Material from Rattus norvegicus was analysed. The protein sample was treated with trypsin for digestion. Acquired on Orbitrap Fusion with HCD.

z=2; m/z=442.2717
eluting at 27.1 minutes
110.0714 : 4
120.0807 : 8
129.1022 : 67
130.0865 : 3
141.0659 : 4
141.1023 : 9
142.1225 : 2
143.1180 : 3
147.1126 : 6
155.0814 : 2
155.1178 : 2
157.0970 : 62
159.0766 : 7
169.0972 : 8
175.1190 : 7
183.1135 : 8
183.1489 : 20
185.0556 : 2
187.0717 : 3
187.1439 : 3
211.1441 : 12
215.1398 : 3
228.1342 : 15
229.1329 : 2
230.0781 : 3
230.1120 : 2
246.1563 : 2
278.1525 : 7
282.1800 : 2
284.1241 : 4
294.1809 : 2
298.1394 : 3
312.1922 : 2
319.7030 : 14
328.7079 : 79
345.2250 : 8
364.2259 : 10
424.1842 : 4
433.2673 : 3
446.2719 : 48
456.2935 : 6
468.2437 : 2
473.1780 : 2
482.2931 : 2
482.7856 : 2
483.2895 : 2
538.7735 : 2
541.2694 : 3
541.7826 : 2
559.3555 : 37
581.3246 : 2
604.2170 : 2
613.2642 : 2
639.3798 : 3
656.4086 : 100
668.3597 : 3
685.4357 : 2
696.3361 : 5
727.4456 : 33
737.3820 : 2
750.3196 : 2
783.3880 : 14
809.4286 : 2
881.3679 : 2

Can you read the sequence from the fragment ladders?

Precursor m/z 442.2717, charge 2+, neutral mass 882.529 Da.

Stepping through the y ions from the C-terminus, beginning from water plus a proton (19.018):
y1 175.1190: +156.1012 = R
y2 246.1563: +71.0373 = A
y3 345.2250: +99.0687 = V
y4 446.2719: +101.0469 = T
y5 559.3555: +113.0836 = L/I
y6 656.4086: +97.0531 = P
y7 727.4456: +71.0370 = A
Step from the final y ion to the whole peptide (MH+): 156.09 = a gap consistent with R, or G + V

In the b series, reading runs from the N-terminus and begins at a proton (1.007):
b(n) 157.0970: +156.0897 = a gap consistent with R, or G + V
b(n) 228.1342: +71.0372 = A

From these steps alone: <156.0897>APLTVAR. Mass does not tell L from I, so L stands for either.

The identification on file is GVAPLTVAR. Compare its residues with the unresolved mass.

156.0897: GV, 156.090 by calculation
Total: 882.529 Da calculated, 882.529 Da from the precursor.

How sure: 99%
Annotation:
- 129.1022: a2
- 141.1023: int AP-CO
- 157.0970: b2
- 169.0972: int AP
- 175.1190: y1
- 183.1489: int PL-CO
- 187.1439: int LT-CO
- 211.1441: int PL
- 215.1398: int LT
- 228.1342: b3
- 246.1563: y2
- 282.1800: int APL
- 294.1809: int PLT-H2O
- 312.1922: int PLT
- 319.7030: y6-H2O(2+)
- 328.7079: y6(2+)
- 345.2250: y3
- 364.2259: y7(2+)
- 433.2673: p-H2O(2+)
- 446.2719: y4
- 559.3555: y5
- 639.3798: y6-NH3
- 656.4086: y6
- 727.4456: y7